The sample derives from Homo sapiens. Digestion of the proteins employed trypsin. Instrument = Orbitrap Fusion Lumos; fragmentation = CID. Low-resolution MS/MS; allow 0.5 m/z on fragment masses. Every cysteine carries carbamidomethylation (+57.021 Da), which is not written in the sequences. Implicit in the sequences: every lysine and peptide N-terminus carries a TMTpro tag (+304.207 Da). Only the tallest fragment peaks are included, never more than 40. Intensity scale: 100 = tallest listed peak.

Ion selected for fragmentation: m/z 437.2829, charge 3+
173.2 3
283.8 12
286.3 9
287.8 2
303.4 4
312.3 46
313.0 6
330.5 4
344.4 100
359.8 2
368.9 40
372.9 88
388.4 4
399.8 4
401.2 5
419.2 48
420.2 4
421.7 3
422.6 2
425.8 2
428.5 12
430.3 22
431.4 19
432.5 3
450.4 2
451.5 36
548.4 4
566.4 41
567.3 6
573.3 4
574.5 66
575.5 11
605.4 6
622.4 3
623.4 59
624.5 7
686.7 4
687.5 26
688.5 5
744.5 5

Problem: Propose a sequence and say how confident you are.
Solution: LGVIGDK (0.98)

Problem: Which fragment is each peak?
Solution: 283.8 (y2++), 312.3 (y3++), 344.4 (b4++), 368.9 (y4++), 372.9 (b5++), 430.3 (b6++), 451.5 (y1+), 548.4 (y2-H2O+), 566.4 (y2+), 567.3 (y2+ 13C), 574.5 (b3+), 575.5 (b3+ 13C), 605.4 (y3-H2O+), 623.4 (y3+), 624.5 (y3+ 13C), 687.5 (b4+), 688.5 (b4+ 13C), 744.5 (b5+)

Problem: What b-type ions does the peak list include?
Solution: b3, b4, b5 and b6.

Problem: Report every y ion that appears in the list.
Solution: y1, y2, y3 and y4.

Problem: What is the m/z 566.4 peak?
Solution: The identity of the m/z 566.4 peak is y2+: the last 2 residues (DK), charge 1+.